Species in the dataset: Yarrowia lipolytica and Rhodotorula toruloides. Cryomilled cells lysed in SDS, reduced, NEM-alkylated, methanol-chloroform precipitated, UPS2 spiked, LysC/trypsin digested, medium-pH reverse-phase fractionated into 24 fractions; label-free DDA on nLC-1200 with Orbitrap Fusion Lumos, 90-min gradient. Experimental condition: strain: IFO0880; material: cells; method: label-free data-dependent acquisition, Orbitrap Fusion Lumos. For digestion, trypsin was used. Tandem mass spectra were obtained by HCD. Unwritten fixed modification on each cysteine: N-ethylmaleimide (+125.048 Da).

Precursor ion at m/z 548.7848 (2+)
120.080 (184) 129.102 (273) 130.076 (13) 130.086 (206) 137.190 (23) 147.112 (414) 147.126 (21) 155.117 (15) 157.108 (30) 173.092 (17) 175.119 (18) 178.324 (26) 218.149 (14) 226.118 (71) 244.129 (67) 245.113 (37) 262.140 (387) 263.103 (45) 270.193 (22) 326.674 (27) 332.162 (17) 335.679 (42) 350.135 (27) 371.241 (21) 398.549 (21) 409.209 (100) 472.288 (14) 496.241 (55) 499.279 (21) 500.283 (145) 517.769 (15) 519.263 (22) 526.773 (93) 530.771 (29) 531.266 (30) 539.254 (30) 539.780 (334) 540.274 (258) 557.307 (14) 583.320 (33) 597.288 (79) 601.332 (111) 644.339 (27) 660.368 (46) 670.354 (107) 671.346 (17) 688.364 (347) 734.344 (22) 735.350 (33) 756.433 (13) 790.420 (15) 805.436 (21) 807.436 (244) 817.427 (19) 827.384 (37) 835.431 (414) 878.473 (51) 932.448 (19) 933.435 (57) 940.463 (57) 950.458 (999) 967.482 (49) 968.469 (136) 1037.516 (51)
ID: RLTETSFDK, 99%
Calculated monoisotopic mass: 1095.5560 Da | Bonds covered: 8 of 8 | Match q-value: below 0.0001 | Peptide ends: one end was not made by the enzyme | Order not shown by the fragments: none
Labelled peaks: 950.458 = b8+; 835.431 = b7+; 147.112 = y1+; 262.140 = y2+; 688.364 = b6+; 539.780 = p-H2O++; 129.102 = y1-H2O+; 540.274 = p-NH3++; 807.436 = a7+; 130.086 = y1-NH3+; 120.080 = imm(F); 500.283 = b4+; 601.332 = b5+; 670.354 = b6-H2O+; 409.209 = y3+; 597.288 = y5+; 244.129 = y2-H2O+; 940.463 = y8+; 933.435 = b8-NH3+; 496.241 = y4+; 660.368 = a6+; 263.103 = FD internal; 335.679 = b6-H2O++; 827.384 = y7+; 245.113 = y2-NH3+; 583.320 = b5-H2O+; 350.135 = SFD internal; 270.193 = b2+; 371.241 = b3+; 932.448 = b8-H2O+; 817.427 = b7-H2O+; 472.288 = a4+